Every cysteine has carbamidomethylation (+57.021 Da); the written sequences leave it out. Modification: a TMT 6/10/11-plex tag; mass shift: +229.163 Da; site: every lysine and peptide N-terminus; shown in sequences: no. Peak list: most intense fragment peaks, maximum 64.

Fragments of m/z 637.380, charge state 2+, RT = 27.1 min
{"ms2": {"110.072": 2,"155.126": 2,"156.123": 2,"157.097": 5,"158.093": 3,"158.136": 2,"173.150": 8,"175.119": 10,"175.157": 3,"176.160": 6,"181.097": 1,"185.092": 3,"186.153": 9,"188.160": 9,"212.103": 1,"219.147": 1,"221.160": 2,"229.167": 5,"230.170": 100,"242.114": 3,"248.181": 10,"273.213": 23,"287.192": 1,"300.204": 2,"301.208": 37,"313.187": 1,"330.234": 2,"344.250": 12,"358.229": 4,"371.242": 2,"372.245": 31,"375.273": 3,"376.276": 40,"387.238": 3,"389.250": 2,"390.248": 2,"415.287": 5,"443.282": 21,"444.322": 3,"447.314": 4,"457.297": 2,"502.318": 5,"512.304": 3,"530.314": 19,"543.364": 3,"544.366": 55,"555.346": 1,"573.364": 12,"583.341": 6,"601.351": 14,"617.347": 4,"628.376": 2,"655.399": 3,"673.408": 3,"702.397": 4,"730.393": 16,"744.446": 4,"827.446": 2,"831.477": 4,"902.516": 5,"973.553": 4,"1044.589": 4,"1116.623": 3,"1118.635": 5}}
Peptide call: AAASAEPAK
Estimated probability: 99%
Mods: only the fixed ones; Elemental formula: C50[13C]8H98N12[15N]2O17; Theoretical neutral mass: 1272.7443 Da; Matched intensity: 74%; Backbone bonds with an ion: 8 of 8; Source protein: Uncharacterized protein (EHUX00137_LOCUS890, A0A7S3VXQ3); Organism: Emiliania huxleyi
Fragment matches: 230.170 is cleaved tag, 273.213 is a1, 301.208 is b1, 344.250 is a2, 372.245 is b2, 376.276 is y1, 415.287 is a3, 443.282 is b3, 447.314 is y2, 502.318 is a4, 512.304 is b4-H2O, 530.314 is b4, 544.366 is y3, 583.341 is b5-H2O, 601.351 is b5, 628.376 is p-H2O(2+), 655.399 is y4-H2O, 673.408 is y4, 702.397 is a6, 730.393 is b6, 744.446 is y5, 827.446 is b7, 831.477 is y6, 902.516 is y7, 973.553 is y8

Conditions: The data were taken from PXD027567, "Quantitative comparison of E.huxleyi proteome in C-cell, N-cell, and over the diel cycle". The material is from Emiliania huxleyi. Digestion protease: trypsin. Instrument: Q Exactive HF, HCD.